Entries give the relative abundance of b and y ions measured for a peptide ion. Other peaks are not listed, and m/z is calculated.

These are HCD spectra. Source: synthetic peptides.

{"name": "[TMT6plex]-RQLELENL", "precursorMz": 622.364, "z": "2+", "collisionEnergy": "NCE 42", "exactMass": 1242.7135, "peaks": [[132.10, 12, "y1"], [246.14, 7, "y2"], [378.73, 100, "b4^2"], [386.27, 16, "b1"], [435.27, 20, "b5^2"], [499.80, 38, "b6^2"], [514.33, 5, "b2"], [556.82, 10, "b7^2"], [627.41, 7, "b3"], [756.46, 33, "b4"], [869.54, 8, "b5"], [998.58, 8, "b6"]]}

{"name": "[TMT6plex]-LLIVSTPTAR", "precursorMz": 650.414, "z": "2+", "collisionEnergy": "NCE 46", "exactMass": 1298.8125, "peaks": [[175.12, 66, "y1"], [246.16, 11, "y2"], [343.25, 91, "b1"], [347.20, 2, "y3"], [444.26, 26, "y4"], [456.34, 100, "b2"], [545.30, 5, "y5"], [569.42, 75, "b3"], [632.34, 10, "y6"], [668.49, 27, "b4"], [731.40, 13, "y7"], [755.52, 15, "b5"], [844.49, 11, "y8"], [856.57, 3, "b6"], [957.57, 12, "y9"]]}

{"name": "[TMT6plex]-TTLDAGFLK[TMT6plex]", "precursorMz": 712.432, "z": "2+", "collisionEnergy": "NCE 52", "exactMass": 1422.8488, "peaks": [[331.22, 100, "b1"], [376.28, 53, "y1"], [432.27, 56, "b2"], [489.36, 15, "y2"], [545.35, 13, "b3"], [636.43, 3, "y3"], [660.38, 64, "b4"], [693.45, 4, "y4"], [731.41, 11, "b5"], [764.49, 3, "y5"], [788.44, 12, "b6"], [879.51, 2, "y6"], [935.50, 1, "b7"]]}

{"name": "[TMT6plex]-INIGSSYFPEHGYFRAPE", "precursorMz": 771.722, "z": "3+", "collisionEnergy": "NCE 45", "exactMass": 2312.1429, "peaks": [[148.06, 1, "y1"], [245.11, 37, "y2"], [316.15, 6, "y3"], [343.25, 42, "b1"], [457.30, 100, "b2"], [472.25, 6, "y4"], [488.74, 6, "y8^2"], [570.38, 24, "b3"], [619.32, 8, "y5"], [627.40, 27, "b4"], [714.43, 29, "b5"], [782.38, 6, "y6"], [801.47, 28, "b6"], [839.40, 27, "y7"], [964.53, 6, "b7"], [976.46, 10, "y8"], [1105.51, 3, "y9"], [1111.60, 2, "b8"], [1202.56, 6, "y10"]]}

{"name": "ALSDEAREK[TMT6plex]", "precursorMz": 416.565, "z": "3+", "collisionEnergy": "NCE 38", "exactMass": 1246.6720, "peaks": [[185.13, 8, "b2"], [366.73, 31, "y4^2"], [376.28, 18, "y1"], [431.25, 36, "y5^2"], [488.77, 12, "y6^2"], [505.32, 14, "y2"], [532.28, 100, "y7^2"], [588.82, 11, "y8^2"]]}

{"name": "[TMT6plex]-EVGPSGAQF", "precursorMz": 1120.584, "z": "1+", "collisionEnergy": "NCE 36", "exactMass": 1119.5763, "peaks": [[294.14, 2, "y2"], [359.21, 100, "b1"], [458.28, 48, "b2"], [515.30, 40, "b3"], [606.29, 8, "y6"], [612.36, 5, "b4"], [663.31, 4, "y7"], [699.39, 18, "b5"], [756.41, 29, "b6"], [762.38, 3, "y8"], [827.45, 23, "b7"], [955.50, 12, "b8"]]}

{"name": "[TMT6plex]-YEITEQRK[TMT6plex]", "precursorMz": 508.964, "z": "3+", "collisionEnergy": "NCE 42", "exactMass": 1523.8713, "peaks": [[330.72, 68, "y3^2"], [376.28, 65, "y1"], [393.23, 34, "b1"], [502.31, 16, "y6^2"], [522.28, 100, "b2"], [566.83, 11, "y7^2"], [635.36, 44, "b3"], [736.41, 31, "b4"], [865.45, 22, "b5"]]}